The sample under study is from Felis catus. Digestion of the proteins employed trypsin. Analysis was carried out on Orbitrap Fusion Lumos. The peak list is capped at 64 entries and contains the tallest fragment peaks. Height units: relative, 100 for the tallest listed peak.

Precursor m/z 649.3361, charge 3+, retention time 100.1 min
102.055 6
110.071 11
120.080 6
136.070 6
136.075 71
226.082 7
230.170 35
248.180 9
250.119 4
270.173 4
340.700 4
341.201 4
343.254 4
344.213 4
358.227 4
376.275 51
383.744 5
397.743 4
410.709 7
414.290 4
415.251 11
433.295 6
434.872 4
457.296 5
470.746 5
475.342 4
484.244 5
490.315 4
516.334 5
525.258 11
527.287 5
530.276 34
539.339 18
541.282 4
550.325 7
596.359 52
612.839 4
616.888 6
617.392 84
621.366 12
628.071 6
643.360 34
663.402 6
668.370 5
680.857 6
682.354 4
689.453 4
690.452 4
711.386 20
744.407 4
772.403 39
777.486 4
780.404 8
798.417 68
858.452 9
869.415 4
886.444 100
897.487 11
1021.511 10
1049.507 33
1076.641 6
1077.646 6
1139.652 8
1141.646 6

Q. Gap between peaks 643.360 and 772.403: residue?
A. The peaks are 129.043 apart, matching glutamate (E) with residue mass 129.043.

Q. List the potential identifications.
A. (+229.16)-QGDLENYVSDGYK(+229.16) (99%)

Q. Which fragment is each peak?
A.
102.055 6 immonium E
110.071 11 unknown
120.080 6 unknown
136.070 6 unknown
136.075 71 immonium Y
226.082 7 unknown
230.170 35 whole tag
248.180 9 unknown
250.119 4 unknown
270.173 4 y2 2+
340.700 4 unknown
341.201 4 unknown
343.254 4 unknown
344.213 4 unknown
358.227 4 b1
376.275 51 y1
383.744 5 unknown
397.743 4 unknown
410.709 7 unknown
414.290 4 unknown
415.251 11 b2
433.295 6 unknown
434.872 4 unknown
457.296 5 unknown
470.746 5 unknown
475.342 4 unknown
484.244 5 unknown
490.315 4 unknown
516.334 5 unknown
525.258 11 unknown
527.287 5 unknown
530.276 34 b3
539.339 18 y2
541.282 4 unknown
550.325 7 unknown
596.359 52 y3
612.839 4 unknown
616.888 6 unknown
617.392 84 unknown
621.366 12 unknown
628.071 6 unknown
643.360 34 b4
663.402 6 unknown
668.370 5 unknown
680.857 6 unknown
682.354 4 unknown
689.453 4 unknown
690.452 4 unknown
711.386 20 y4
744.407 4 a5
772.403 39 b5
777.486 4 unknown
780.404 8 y5-H2O
798.417 68 y5
858.452 9 a6
869.415 4 b6-NH3
886.444 100 b6
897.487 11 y6
1021.511 10 a7
1049.507 33 b7
1076.641 6 unknown
1077.646 6 unknown
1139.652 8 unknown
1141.646 6 unknown

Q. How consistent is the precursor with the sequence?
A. Since the calculated m/z is 649.3351, the error works out to +1.5 ppm.

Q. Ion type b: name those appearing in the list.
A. b1, b2, b3, b4, b5, b6 and b7.